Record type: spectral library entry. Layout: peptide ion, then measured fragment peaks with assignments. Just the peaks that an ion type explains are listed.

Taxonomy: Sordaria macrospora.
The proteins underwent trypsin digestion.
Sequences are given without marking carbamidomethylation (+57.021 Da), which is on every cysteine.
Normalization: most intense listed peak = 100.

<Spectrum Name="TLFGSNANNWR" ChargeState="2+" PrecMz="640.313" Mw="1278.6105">
<moz>120.081 158.092 175.119 177.103 187.144 202.081 205.097 215.139 233.165 259.102 261.159 414.175 419.224 431.204 475.240 524.245 524.738 572.261 589.284 660.321 757.342 774.363 861.393 918.416 1047.466 1065.485</moz>
<h>52 1 8 3 100 1 9 38 2 1 2 1 1 1 5 2 2 2 19 19 1 14 22 72 2 84</h>
<ion>"immonium F" "y1-NH3" "y1" "FG-CO internal" "a2" "SN internal" "FG internal" "b2" "LF-CO internal" "GSN internal" "LF internal" "NANN internal" "b4" "y7 2+" "y3" "y9-H2O 2+" "y9-NH3 2+" "y4-NH3" "y4" "y5" "y6-NH3" "y6" "y7" "y8" "y9-H2O" "y9"</ion>
</Spectrum>
Confidence: near certain, 99%

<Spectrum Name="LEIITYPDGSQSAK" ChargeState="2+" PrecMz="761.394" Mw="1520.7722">
<moz>129.102 136.075 147.113 199.181 215.139 227.175 243.134 305.185 328.222 356.217 457.264 475.259 485.196 520.275 552.339 572.231 577.292 692.321 771.356 789.376 935.424 952.435 1036.447 1053.483 1166.573</moz>
<h>4 7 3 12 29 6 98 2 7 35 5 2 3 3 2 2 21 7 2 100 2 27 3 39 18</h>
<ion>"y1-H2O" "immonium Y" "y1" "II-CO internal" "a2" "II internal" "b2" "y3" "a3" "b3" "EIIT internal" "ITYP internal" "PDGSQ internal" "y5" "b5-H2O" "PDGSQS internal" "y6" "y7" "y8-H2O" "y8" "y9-NH3" "y9" "y10-NH3" "y10" "y11"</ion>
</Spectrum>
Confidence: near certain, 99%

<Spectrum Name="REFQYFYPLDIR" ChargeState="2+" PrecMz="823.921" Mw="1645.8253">
<moz>120.081 136.076 175.119 271.176 288.203 326.170 596.336 613.366 724.339 815.406 854.382 871.411 923.498 1006.479 1017.443 1034.473 1086.560 1214.622 1244.608 1342.611 1359.635 1361.694 1472.719 1490.742</moz>
<h>1 2 10 3 88 3 1 2 2 11 1 3 2 3 2 9 1 1 2 10 100 2 2 3</h>
<ion>"immonium F" "immonium Y" "y1" "y2-NH3" "y2" "PLD internal" "y5-NH3" "y5" "b5" "p-NH3 2+" "b6-NH3" "b6" "y7" "a7" "b7-NH3" "b7" "y8" "y9" "b9" "b10-NH3" "b10" "y10" "b11" "y11"</ion>
</Spectrum>
Confidence: near certain, 99%

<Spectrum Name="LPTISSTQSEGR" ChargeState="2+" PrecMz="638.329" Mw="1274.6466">
<moz>101.071 171.113 175.119 181.098 183.149 187.144 199.108 211.144 215.138 232.140 294.180 312.191 399.226 448.214 576.270 581.788 629.322 677.317 764.356 833.378 851.385 964.468 1047.496 1065.514 1162.561</moz>
<h>9 11 8 12 20 10 19 15 4 8 17 25 4 8 8 42 3 15 30 5 100 48 4 57 5</h>
<ion>"immonium Q" "PT-CO internal" "y1" "PT-H2O internal" "a2" "TI-CO internal" "PT internal" "b2" "TI internal" "y2" "b3-H2O" "b3" "PTIS internal" "y4" "y5" "y11 2+" "p-H2O 2+" "y6" "y7" "y8-H2O" "y8" "y9" "y10-H2O" "y10" "y11"</ion>
</Spectrum>
Confidence: near certain, 99%

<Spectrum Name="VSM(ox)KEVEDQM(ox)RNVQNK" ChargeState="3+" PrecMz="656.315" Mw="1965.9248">
<moz>147.113 159.113 187.107 244.129 261.156 316.132 371.205 372.190 389.214 485.267 517.265 527.279 545.270 573.272 574.779 591.277 594.280 607.297 623.295 634.984 639.298 688.832 721.356 740.331 753.354 785.403 817.402 858.920 870.423 890.912 1487.687 1756.825</moz>
<h>16 13 12 10 26 4 5 9 6 12 22 11 7 10 9 6 21 6 30 100 10 20 23 7 46 27 33 18 15 6 17 10</h>
<ion>"y1" "a2" "b2" "y2-NH3" "y2" "b3-H2O" "y6-NH3 2+" "y3-NH3" "y3" "y8-CH4SO 2+" "y8 2+" "b5-CH4SO" "y13 3+" "b5-H2O" "y9 2+" "b5" "y14 3+" "y10-CH4SO 2+" "y15 3+" "p-CH4SO 3+" "y10 2+" "y11 2+" "y12-CH4SO 2+" "b12 2+" "y12 2+" "y13-CH4SO 2+" "y13 2+" "y14-CH4SO 2+" "b8-CH4SO" "y14 2+" "y12-H2O" "b15-CH4SO"</ion>
</Spectrum>
Confidence: near certain, 99%